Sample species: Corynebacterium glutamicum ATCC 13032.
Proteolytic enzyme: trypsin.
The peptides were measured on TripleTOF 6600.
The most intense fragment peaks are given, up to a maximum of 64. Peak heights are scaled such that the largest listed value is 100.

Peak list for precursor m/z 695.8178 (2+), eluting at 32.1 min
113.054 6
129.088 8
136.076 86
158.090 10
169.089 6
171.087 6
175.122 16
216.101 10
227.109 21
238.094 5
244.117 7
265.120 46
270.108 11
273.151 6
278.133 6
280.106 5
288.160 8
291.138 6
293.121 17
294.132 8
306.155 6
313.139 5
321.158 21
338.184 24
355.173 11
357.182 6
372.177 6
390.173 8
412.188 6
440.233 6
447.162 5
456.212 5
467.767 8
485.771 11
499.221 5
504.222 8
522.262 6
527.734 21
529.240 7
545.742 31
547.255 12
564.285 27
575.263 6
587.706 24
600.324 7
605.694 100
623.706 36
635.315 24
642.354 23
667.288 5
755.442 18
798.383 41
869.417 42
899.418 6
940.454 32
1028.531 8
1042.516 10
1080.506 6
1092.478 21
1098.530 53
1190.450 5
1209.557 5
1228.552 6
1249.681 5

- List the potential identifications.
  YEGTAAYAPEYR
Est. probability: 0.99
Other contenders: none

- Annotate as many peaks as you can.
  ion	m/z
Y immonium	136.076
y10+	1098.530
a2+	265.120
y7+	869.417
y6+	798.383
y8+	940.454
y4+	564.285
y2+	338.184
y5+	635.315
y2-NH3+	321.158
b2+	293.121
y1+	175.122
y4-NH3+	547.255
y1-NH3+	158.090
y10-H2O+	1080.506
y11-H2O+	1209.557

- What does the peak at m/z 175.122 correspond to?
  The m/z 175.122 peak is y1+, meaning the last residue (R), charge 1+.

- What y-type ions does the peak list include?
  y1, y2, y4, y5, y6, y7, y8 and y10.

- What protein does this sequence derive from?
  Cell division protein SepF (sepF, Q8NNN6), residues 31 to 42.